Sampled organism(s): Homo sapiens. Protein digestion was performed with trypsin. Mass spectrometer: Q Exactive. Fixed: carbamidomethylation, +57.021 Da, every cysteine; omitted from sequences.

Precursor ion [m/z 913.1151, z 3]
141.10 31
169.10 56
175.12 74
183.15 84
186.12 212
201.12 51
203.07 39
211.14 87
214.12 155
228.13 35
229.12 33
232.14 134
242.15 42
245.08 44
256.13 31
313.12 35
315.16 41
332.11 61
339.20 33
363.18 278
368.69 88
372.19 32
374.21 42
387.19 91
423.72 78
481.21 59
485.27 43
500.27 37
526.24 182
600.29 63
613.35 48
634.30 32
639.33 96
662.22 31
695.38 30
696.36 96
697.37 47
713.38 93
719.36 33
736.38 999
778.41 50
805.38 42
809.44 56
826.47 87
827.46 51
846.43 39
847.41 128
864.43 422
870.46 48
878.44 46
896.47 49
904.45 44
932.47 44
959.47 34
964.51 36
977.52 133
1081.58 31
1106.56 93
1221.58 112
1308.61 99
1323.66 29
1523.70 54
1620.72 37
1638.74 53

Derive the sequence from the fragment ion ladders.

Precursor (3+) at m/z 913.1151: neutral mass 2736.323 Da.

y ladder from the C-terminus, baseline water + proton = 19.018:
y1 175.12: +156.10 = R
y2 232.14: +57.02 = G
y3 363.18: +131.04 = M
y4 526.24: +163.06 = Y
y5 639.33: +113.09 = L/I
y6 736.38: +97.05 = P
y7 864.43: +128.05 = Q
y8 977.52: +113.09 = L/I
y9 1106.56: +129.04 = E
y10 1221.58: +115.02 = D
y11 1308.61: +87.03 = S
y ion 1523.70: +215.09 = maybe N + T, or Q + S; order not shown
y ion 1638.74: +115.04 = D
What is left from the last y ion to MH+: 1098.59 = residues not identified by this step

b-ion ladder, read starting at the N-terminus, from a single proton (1.007):
b2 214.12: +213.11 = maybe G + R, or N + V; order not shown
b3 315.16: +101.04 = T
b4 372.19: +57.03 = G
b5 485.27: +113.08 = L/I
b6 600.29: +115.02 = D
b7 713.38: +113.09 = L/I

Across the two ladders, b 713.38 to the complement of y 1638.74: 386.22 = residues not identified by this step

These singly charged ions give only part of the sequence: <gap 213.11>TGLDL<gap 386.22>D<gap 215.09>SDELQPLYMGR. Mass does not tell L from I, so L stands for either.

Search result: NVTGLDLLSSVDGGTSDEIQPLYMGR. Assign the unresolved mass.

NV weighs 213.111, for the gap of 213.11.
LSSV weighs 386.217, for the gap of 386.22.
GGT weighs 215.091, for the gap of 215.09.
Calculated mass 2736.328 Da; observed 2736.323 Da.

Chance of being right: 99%
Explained peaks:
mz,ion
736.38,y6
864.43,y7
363.18,y3
186.12,a2
526.24,y4
214.12,b2
232.14,y2
977.52,y8
847.41,y7-17
1221.58,y10
1308.61,y11
639.33,y5
1106.56,y9
713.38,b7
387.19,int(TGLD)
368.69,y6^2
211.14,int(PL)
183.15,int(PL-28)
175.12,y1
600.29,b6
332.11,int(SDE)
809.44,b8-17
1523.70,y14
1638.74,y15
201.12,int(VT)
896.47,b9-17
245.08,int(DE)
485.27,b5
374.21,int(PLY)
242.15,int(IQ)
315.16,b3
203.07,int(SD)
1620.72,y15-18
339.20,int(IQP)
229.12,int(LD)
372.19,b4
1081.58,b11-18